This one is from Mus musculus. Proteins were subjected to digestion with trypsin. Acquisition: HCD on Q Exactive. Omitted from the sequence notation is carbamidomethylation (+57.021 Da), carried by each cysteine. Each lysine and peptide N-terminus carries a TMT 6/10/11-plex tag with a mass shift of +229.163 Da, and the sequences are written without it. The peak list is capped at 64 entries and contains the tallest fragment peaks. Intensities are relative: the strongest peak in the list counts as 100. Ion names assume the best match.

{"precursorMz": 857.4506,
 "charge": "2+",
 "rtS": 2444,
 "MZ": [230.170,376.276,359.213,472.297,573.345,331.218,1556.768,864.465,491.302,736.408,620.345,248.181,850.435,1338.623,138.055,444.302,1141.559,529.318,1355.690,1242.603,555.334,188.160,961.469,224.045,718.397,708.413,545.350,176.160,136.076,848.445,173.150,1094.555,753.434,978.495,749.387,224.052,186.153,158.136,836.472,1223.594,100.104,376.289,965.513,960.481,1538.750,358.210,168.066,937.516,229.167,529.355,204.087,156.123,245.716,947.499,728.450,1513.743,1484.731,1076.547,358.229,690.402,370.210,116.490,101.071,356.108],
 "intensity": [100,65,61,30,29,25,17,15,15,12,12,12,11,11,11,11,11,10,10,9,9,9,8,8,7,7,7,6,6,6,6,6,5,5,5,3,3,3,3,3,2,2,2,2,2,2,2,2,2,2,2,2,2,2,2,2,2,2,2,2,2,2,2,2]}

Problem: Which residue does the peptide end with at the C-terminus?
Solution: Lysine (K)

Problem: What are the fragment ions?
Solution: {"101.07": "imm. Q", "136.08": "imm. Y", "230.17": "tag ion", "331.22": "a1+", "359.21": "b1+", "376.28": "y1+", "444.30": "a2+", "472.30": "b2+", "491.30": "y2+", "545.35": "a3+", "555.33": "b3-H2O+", "573.35": "b3+", "620.35": "y3+", "708.41": "a4+", "718.40": "b4-H2O+", "736.41": "b4+", "749.39": "y4+", "836.47": "a5+", "848.45": "prec-H2O++", "850.44": "y5+", "864.47": "b5+", "937.52": "a6+", "947.50": "b6-H2O+", "960.48": "y6-H2O+", "961.47": "y6-NH3+", "965.51": "b6+", "978.50": "y6+", "1076.55": "b7-H2O+", "1094.56": "b7+", "1141.56": "y7+", "1223.59": "b8+", "1242.60": "y8+", "1338.62": "b9+", "1355.69": "y9+"}

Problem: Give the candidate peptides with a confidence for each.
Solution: ELTYQTEEDK
Probability: 99%
Alternatives: nothing close